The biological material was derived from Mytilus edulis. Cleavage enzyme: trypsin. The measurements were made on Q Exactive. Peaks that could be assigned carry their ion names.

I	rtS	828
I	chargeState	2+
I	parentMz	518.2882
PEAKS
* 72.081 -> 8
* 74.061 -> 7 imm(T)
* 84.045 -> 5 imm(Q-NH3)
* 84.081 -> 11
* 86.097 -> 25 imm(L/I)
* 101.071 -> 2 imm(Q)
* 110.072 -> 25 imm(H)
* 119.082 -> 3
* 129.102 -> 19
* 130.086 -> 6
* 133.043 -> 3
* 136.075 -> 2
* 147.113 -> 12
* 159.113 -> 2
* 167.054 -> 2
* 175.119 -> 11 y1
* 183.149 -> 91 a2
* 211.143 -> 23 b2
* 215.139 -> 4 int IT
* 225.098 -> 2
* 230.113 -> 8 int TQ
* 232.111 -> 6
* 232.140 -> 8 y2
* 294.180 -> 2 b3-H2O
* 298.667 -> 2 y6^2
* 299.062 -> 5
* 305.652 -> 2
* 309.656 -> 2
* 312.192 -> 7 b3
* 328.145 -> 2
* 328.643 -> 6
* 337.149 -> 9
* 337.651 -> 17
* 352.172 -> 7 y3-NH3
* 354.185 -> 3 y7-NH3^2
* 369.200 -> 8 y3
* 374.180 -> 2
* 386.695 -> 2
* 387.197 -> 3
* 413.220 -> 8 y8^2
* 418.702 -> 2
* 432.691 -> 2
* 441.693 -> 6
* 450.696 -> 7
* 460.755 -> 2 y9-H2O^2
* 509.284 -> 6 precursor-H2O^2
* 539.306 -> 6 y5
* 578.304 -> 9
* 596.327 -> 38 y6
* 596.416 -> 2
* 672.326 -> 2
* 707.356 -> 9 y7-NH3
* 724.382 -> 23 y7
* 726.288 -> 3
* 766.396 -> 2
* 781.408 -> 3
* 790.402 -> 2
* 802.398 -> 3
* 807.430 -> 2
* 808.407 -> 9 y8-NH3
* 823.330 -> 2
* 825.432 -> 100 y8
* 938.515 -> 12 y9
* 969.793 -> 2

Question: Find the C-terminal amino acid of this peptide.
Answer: Arginine, symbol R.

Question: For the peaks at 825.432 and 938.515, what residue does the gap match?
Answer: Here the gap is 113.083, a match for leucine or isoleucine (L/I) with its residue mass of 113.084.

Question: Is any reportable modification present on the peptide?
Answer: Modifications to report: none.

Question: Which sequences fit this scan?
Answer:
#1 PITQGGIHGR [confident]

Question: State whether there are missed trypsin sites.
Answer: It has none.